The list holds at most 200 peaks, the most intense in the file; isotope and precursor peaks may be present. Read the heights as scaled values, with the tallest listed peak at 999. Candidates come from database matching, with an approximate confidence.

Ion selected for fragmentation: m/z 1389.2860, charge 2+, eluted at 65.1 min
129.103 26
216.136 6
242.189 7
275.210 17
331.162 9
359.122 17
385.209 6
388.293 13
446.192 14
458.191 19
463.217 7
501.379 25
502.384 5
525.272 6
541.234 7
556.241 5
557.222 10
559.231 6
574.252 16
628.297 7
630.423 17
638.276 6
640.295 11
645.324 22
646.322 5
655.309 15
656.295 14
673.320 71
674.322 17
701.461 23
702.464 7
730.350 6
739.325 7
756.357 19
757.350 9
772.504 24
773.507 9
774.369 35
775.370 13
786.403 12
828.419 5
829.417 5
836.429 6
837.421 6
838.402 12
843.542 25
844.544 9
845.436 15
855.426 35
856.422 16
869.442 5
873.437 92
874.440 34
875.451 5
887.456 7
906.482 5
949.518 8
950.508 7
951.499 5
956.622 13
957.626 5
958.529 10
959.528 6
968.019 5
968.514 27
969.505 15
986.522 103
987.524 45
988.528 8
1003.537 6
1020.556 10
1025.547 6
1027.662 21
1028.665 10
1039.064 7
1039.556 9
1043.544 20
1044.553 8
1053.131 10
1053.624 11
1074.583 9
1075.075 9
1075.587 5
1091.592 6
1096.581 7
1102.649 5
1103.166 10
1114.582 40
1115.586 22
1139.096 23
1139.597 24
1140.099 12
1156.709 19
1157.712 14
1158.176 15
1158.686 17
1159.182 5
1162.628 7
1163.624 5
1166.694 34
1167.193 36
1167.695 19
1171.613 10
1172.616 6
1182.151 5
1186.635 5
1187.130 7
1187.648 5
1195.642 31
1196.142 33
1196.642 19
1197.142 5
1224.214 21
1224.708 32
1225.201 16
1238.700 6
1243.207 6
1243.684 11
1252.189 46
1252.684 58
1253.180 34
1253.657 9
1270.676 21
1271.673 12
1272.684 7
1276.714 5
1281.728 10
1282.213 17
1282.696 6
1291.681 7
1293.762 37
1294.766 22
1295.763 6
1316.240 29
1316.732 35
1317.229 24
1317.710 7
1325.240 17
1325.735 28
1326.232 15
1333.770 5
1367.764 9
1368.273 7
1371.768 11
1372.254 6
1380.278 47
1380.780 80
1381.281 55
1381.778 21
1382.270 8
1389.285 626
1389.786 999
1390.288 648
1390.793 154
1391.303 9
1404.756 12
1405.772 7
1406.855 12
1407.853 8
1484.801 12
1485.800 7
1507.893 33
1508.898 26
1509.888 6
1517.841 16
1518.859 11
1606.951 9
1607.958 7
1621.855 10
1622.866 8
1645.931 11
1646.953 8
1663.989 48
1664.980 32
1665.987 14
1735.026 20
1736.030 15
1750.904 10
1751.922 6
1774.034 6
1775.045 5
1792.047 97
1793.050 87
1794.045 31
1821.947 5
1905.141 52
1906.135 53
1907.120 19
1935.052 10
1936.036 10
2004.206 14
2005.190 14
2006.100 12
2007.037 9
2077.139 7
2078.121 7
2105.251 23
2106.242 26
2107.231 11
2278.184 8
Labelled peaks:
275.210 y2 +KK
388.293 y3 +L
501.379 y4 +L
630.423 y5 +E
701.461 y6 +A
772.504 y7 +A
843.542 y8 +A
956.622 y9 +L
1027.662 y10 +A
1156.709 y11 +E
1293.762 y12 +H
1406.855 y13 +L
1507.893 y14 +T
1606.951 y15 +V
1663.989 y16 +G
1735.026 y17 +A
1792.047 y18 +G
1905.141 y19 +I
2004.206 y20 +V
2105.251 y21 +T
1053.131 y21++
1102.649 y22++ +V
1166.694 y23++ +Q
1224.214 y24++ +D
1281.728 y25++ +D
216.136 b2 +SK
331.162 b3 +D
446.192 b4 +D
574.252 b5 +Q
673.320 b6 +V
774.369 b7 +T
873.437 b8 +V
986.522 b9 +I
1043.544 b10 +G
1114.582 b11 +A
1171.613 b12 +G
1270.676 b13 +V
1484.801 b15 +TL
1621.855 b16 +H
1750.904 b17 +E
1821.947 b18 +A
1935.052 b19 +L
968.019 b19++
1003.537 b20++ +A
1039.064 b21++ +A
1074.583 b22++ +A
1139.096 b23++ +E
1195.642 b24++ +L
1252.189 b25++ +L
1316.240 b26++ +K
129.103 y1-H2O
1774.034 y18-H2O
1158.176 y23-NH3++
556.241 b5-H2O
557.222 b5-NH3
655.309 b6-H2O
656.295 b6-NH3
756.357 b7-H2O
757.350 b7-NH3
855.426 b8-H2O
968.514 b9-H2O
969.505 b9-NH3
1025.547 b10-H2O
1096.581 b11-H2O
1253.657 b13-NH3
1186.635 b24-H2O++
1243.684 b25-NH3++
645.324 a6
958.529 a9
1380.278 p-H2O++
1389.285 p++
242.189 int(LK)
359.122 int(DDQ)
385.209 int(EALA)
458.191 int(DDQV)
502.384 y4 isotope
646.322 a6 isotope
674.322 b6 isotope
702.464 y6 isotope
773.507 y7 isotope
775.370 b7 isotope
844.544 y8 isotope
856.422 b8-H2O isotope
874.440 b8 isotope
875.451 b8 2nd isotope
957.626 y9 isotope
959.528 a9 isotope
987.524 b9 isotope
988.528 b9 2nd isotope
1028.665 y10 isotope
1044.553 b10 isotope
1053.624 y21++ isotope
1115.586 b11 isotope
1139.597 b23++ isotope
1140.099 b23++ 2nd isotope
1157.712 y11 isotope
1158.686 y23-NH3++ isotope
1159.182 y23-NH3++ 2nd isotope
1167.193 y23++ isotope
1167.695 y23++ 2nd isotope
1172.616 b12 isotope
1187.130 b24-H2O++ isotope
1196.142 b24++ isotope
1196.642 b24++ 2nd isotope
1197.142 b24++ 3rd isotope
1224.708 y24++ isotope
1225.201 y24++ 2nd isotope
1252.684 b25++ isotope
1253.180 b25++ 2nd isotope
1271.673 b13 isotope
1272.684 b13 2nd isotope
1294.766 y12 isotope
1295.763 y12 2nd isotope
1316.732 b26++ isotope
1317.229 b26++ 2nd isotope
1380.780 p-H2O++ isotope
1381.281 p-H2O++ 2nd isotope
1381.778 p-H2O++ 3rd isotope
1389.786 p++ isotope
1390.288 p++ 2nd isotope
1390.793 p++ 3rd isotope
1407.853 y13 isotope
1485.800 b15 isotope
1508.898 y14 isotope
1607.958 y15 isotope
1622.866 b16 isotope
1664.980 y16 isotope
1665.987 y16 2nd isotope
1736.030 y17 isotope
1751.922 b17 isotope
1775.045 y18-H2O isotope
1793.050 y18 isotope
1794.045 y18 2nd isotope
1906.135 y19 isotope
2106.242 y21 isotope
2107.231 y21 2nd isotope
Candidate: SKDDQVTVIGAGVTLHEALAAAELLKK
ID confidence: firm, 98%
PTMs: none
Chemical formula: C122H209N33O40
Error: +8.6 ppm
Explained intensity: 90%
Taxon: Homo sapiens
Precursor neutral mass: 2776.557 Da

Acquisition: Organism(s): Homo sapiens. enzyme=trypsin. Spectra were acquired by HCD fragmentation.